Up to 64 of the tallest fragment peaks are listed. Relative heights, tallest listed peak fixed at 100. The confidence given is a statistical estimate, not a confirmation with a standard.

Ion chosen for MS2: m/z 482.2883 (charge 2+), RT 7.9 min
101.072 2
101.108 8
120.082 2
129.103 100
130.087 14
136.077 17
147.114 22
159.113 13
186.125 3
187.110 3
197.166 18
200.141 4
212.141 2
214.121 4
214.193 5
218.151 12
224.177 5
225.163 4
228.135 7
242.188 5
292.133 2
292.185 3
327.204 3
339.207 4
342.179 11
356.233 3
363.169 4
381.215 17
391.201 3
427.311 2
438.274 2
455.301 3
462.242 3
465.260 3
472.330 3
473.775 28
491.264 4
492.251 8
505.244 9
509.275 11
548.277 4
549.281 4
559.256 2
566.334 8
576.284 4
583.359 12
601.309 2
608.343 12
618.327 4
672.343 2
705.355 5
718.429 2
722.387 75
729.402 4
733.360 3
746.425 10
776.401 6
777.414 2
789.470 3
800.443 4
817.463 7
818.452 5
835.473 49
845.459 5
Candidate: KINVQYAK
Estimated probability: 99%
Lower-ranked matches: none close
Mods: none; Molecular formula: C44H74N12O12; Monoisotopic mass: 962.5549 Da; Precursor mass error: +7.4 ppm; Cleavages seen: 7 of 7; Precursor neutral mass: 962.562 Da
Ion assignments:
mz,ion
147.11,y1
218.15,y2
381.22,y3
509.28,y4
608.34,y5
722.39,y6
835.47,y7
242.19,b2
356.23,b3
455.30,b4
583.36,b5
292.19,b5++
746.43,b6
817.46,b7
129.10,y1-H2O
130.09,y1-NH3
200.14,y2-H2O
491.26,y4-H2O
492.25,y4-NH3
705.36,y6-NH3
818.45,y7-NH3
224.18,b2-H2O
225.16,b2-NH3
339.21,b3-NH3
438.27,b4-NH3
566.33,b5-NH3
729.40,b6-NH3
800.44,b7-NH3
101.11,a1
214.19,a2
718.43,a6
789.47,a7
473.78,prec-NH3++
186.13,int. NV-CO
214.12,int. NV
228.14,int. IN
292.13,int. QY
327.20,int. INV
342.18,int. NVQ
363.17,int. QYA
391.20,int. VQY
505.24,int. NVQY
101.07,Q immonium
136.08,Y immonium

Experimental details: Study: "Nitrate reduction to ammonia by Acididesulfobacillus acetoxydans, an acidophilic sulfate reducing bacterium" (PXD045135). Taxon: Acididesulfobacillus acetoxydans. The sample: strain: DSM 29876; material: cells; medium: anoxic basal medium with glycerol and yeast extract; time: mid-exponential phase; treatment: nitrate as electron acceptor (20 mM nitrate). Enzyme used for proteolysis: trypsin. Instrument = Orbitrap Exploris 480; fragmentation = HCD.